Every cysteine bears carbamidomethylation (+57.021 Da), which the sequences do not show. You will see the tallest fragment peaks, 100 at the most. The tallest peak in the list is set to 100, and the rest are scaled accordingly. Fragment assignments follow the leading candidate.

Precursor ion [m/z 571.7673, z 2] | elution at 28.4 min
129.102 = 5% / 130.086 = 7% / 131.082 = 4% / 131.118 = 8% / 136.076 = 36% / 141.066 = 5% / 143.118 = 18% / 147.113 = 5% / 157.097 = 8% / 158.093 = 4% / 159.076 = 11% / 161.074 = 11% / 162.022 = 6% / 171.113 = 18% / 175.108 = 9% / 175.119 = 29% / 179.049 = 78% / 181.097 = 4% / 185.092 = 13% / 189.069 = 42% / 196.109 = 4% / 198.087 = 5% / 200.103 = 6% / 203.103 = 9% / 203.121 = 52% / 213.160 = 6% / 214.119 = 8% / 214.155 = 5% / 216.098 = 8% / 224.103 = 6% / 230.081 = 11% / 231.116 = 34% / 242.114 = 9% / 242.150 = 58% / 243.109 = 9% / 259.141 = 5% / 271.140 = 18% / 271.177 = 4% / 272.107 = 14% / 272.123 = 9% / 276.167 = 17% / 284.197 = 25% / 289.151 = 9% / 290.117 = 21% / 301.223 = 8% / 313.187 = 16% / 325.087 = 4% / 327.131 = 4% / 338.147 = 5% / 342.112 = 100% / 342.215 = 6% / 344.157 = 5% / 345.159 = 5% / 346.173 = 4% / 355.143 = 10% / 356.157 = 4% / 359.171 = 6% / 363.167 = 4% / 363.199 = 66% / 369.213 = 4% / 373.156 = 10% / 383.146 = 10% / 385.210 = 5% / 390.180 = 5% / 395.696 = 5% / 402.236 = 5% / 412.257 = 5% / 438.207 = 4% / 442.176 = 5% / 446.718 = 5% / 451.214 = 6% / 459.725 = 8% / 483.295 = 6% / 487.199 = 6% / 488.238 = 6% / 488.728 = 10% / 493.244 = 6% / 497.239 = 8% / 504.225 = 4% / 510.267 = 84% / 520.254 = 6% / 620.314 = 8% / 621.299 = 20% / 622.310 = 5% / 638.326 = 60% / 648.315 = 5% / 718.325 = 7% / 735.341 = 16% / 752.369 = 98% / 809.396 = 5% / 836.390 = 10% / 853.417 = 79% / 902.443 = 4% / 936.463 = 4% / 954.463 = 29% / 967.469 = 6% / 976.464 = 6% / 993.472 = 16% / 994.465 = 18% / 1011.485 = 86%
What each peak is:
- 131.082: internal-GT-CO
- 141.066: internal-GT-H2O
- 158.093: y_1-NH3
- 159.076: internal-GT
- 161.074: a_2
- 175.108: internal-TT-CO
- 175.119: y_1
- 185.092: internal-TT-H2O
- 189.069: b_2
- 198.087: internal-TN-H2O
- 203.103: internal-TT
- 216.098: internal-TN
- 243.109: internal-NQ
- 259.141: y_2-NH3
- 272.107: b_3-H2O
- 276.167: y_2
- 290.117: b_3
- 344.157: internal-TNQ
- 346.173: y_3-NH3
- 363.167: internal-QFS
- 363.199: y_3
- 373.156: b_4-H2O
- 390.180: internal-NQF
- 487.199: b_5-H2O
- 493.244: y_4-NH3
- 497.239: y_9-H2O++
- 510.267: y_4
- 620.314: y_5-H2O
- 621.299: y_5-NH3
- 638.326: y_5
- 735.341: y_6-NH3
- 752.369: y_6
- 836.390: y_7-NH3
- 853.417: y_7
- 954.463: y_8
- 993.472: y_9-H2O
- 994.465: y_9-NH3
- 1011.485: y_9
Putative peptide: MGTTNQFSTR [high, 99%]
Molecular formula: C46H75N15O17S; Calculated mass: 1141.5186 Da; Explained intensity: 53%; Cleavages seen: 9 of 9; Source protein: Endoplasmic reticulum aminopeptidase 1 (ERAP1, Q9NZ08); Protein positions: 876-885; Measured neutral mass: 1141.520 Da; Stretches of unproven order: none

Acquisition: The sample originates from Homo sapiens. Fragmentation: HCD.